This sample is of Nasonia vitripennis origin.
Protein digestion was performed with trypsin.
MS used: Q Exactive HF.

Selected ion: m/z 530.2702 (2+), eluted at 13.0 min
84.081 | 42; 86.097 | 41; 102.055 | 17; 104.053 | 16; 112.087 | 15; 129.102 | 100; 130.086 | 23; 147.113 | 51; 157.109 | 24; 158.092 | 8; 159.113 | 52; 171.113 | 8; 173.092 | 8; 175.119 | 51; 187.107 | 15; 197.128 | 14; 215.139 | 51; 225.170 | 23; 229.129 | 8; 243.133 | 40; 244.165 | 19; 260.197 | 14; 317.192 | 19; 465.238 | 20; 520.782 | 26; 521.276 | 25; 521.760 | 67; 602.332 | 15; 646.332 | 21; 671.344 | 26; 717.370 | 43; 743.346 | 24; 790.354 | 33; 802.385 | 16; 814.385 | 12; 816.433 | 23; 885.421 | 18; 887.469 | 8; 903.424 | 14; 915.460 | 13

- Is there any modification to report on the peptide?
  Yes, as follows: carbamidomethylation on C5.

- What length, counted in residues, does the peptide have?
  A total of 9 residues.

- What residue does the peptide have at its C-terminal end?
  Arginine, symbol R.

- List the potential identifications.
  RLPSC(cam)EAAR [99%]

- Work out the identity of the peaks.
  86.097 (imm(L/I)), 102.055 (imm(E)), 112.087 (imm(R-17)), 157.109 (y1-18), 158.092 (y1-17), 175.119 (y1), 229.129 (y2-17), 317.192 (y3), 521.760 (prec-17^2), 743.346 (b6), 790.354 (y7), 814.385 (b7), 885.421 (b8), 903.424 (y8)

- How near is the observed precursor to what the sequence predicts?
  Since the calculated m/z is 530.2718, the error works out to -3.1 ppm.

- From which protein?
  Apolipophorins (A0A7M7T6M4), residues 571 to 579; number of other genes with the same peptide: 4.